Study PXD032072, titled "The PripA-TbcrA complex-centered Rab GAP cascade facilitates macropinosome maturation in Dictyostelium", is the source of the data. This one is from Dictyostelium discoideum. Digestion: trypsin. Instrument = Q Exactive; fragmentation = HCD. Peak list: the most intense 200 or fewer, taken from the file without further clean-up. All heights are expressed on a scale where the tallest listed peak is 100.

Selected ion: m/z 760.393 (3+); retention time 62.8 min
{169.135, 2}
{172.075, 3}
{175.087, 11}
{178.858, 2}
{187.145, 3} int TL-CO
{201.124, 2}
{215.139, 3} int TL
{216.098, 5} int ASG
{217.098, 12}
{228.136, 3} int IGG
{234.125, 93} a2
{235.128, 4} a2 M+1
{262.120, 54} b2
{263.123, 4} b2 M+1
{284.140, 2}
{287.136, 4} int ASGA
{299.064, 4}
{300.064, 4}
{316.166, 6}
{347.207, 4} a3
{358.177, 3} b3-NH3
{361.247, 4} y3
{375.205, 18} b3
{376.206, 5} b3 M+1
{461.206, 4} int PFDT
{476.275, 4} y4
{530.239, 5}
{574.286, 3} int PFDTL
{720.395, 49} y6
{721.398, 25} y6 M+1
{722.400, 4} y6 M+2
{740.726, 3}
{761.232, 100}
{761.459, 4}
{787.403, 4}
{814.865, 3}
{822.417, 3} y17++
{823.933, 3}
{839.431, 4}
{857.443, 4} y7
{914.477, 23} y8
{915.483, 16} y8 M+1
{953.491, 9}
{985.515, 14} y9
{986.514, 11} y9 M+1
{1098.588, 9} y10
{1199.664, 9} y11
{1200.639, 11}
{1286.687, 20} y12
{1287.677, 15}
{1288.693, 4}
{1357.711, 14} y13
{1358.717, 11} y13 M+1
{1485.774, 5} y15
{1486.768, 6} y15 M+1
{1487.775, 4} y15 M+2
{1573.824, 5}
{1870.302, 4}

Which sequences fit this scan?
NFIGGFASGAASTLAGHPFDTLK
Estimated probability: 99%